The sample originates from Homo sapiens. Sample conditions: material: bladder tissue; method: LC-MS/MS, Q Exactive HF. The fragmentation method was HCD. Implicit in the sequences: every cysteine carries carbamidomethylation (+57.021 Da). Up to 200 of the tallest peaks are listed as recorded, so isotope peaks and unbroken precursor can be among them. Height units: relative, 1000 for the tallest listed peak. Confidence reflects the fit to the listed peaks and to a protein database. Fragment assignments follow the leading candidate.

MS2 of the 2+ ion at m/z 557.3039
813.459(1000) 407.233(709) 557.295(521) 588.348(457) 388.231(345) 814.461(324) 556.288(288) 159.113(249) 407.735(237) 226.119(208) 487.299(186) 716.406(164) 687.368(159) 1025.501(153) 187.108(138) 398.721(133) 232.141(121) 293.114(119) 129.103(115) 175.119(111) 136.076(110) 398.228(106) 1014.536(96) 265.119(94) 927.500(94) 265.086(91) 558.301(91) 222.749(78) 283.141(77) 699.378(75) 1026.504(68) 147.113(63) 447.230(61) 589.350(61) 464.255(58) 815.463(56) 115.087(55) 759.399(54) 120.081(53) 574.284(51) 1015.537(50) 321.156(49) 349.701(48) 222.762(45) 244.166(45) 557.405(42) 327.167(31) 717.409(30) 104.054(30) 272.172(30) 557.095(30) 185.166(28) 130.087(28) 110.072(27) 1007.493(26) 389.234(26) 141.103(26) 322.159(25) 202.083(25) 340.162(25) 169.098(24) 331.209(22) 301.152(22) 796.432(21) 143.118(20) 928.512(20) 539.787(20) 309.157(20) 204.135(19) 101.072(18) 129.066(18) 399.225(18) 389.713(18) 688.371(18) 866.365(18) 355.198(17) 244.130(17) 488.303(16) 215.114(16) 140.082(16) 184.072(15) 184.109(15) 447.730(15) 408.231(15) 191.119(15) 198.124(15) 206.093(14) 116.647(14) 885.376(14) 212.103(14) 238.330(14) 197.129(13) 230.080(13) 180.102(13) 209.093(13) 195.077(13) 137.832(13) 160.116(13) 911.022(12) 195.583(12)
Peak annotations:
- y1+, 175.119
- y2+, 232.141
- y3+, 331.209
- y4+, 388.231
- y5+, 487.299
- y6+, 588.348
- y7+, 716.406
- y8+, 813.459
- y8++, 407.233
- y9+, 927.500
- y9++, 464.255
- y10+, 1014.536
- b2+, 187.108
- b3+, 301.152
- y2-NH3+, 215.114
- y7-NH3+, 699.378
- y7-H2O++, 349.701
- y8-NH3+, 796.432
- y8-H2O++, 398.228
- y8-NH3++, 398.721
- b2-H2O+, 169.098
- b3-H2O+, 283.141
- a2+, 159.113
- int(SN-H2O), 184.072
- int(NP-CO), 184.109
- int(PQ-CO), 198.124
- int(SN), 202.083
- int(NP), 212.103
- int(PQ), 226.119
- int(PQT-H2O), 309.157
- int(PQT), 327.167
- int(NPQ), 340.162
- imm(Q), 101.072
- a2+ M+1, 160.116
- y4+ M+1, 389.234
- y8-NH3++ M+1, 399.225
- y8++ M+1, 407.735
- y5+ M+1, 488.303
- y6+ M+1, 589.350
- y7+ M+1, 717.409
- y8+ M+1, 814.461
- y8+ M+2, 815.463
- y9+ M+1, 928.512
- y10+ M+1, 1015.537
Top candidate: VSNPQTVGVGR, 99%
Modifications: none
Molecular formula: C46H80N16O16
Precursor error: -0.5 ppm
Matched intensity: 64%
From protein: Sorting nexin-3 (SNX3, O60493)
Position in protein: 33-43
Organism: Homo sapiens
Order not fixed by the main ion series: none